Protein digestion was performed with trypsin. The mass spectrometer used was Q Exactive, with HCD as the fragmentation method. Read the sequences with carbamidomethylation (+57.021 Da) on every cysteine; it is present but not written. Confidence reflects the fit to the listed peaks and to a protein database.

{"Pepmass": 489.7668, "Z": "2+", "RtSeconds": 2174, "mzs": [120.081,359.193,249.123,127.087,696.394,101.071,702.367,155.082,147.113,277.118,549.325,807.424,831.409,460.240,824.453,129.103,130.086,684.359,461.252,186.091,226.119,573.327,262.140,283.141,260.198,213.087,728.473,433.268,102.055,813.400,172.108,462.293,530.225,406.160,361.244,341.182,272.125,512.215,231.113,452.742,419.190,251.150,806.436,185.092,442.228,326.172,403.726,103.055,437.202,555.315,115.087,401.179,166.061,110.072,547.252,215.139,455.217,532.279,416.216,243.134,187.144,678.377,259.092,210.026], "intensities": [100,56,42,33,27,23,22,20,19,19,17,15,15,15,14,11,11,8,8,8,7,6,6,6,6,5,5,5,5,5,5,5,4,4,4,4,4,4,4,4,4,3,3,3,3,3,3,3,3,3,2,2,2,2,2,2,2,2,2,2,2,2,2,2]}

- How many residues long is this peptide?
  9 residues long.

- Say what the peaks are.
  147.113 y1 | 260.198 y2 | 361.244 y3 | 462.293 y4 | 549.325 y5 | 696.394 y6 | 824.453 y7 | 461.252 y8++ | 155.082 b2 | 283.141 b3 | 129.103 y1-H2O | 130.086 y1-NH3 | 678.377 y6-H2O | 806.436 y7-H2O | 807.424 y7-NH3 | 403.726 y7-H2O++ | 452.742 y8-NH3++ | 127.087 a2 | 187.144 int TI-CO | 215.139 int TI | 226.119 int PQ | 437.202 int FSTT | 101.071 immonium Q | 120.081 immonium F

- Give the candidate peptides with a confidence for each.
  {"GPQFSTTIK": 0.99}
Apparently also in the isolation window: FEELTPDK [z=2] - 262.140 y2 | 277.118 b2 | 359.193 y3 | 406.160 b3 | 460.240 y4 | 573.327 y5 | 702.367 y6 | 831.409 y7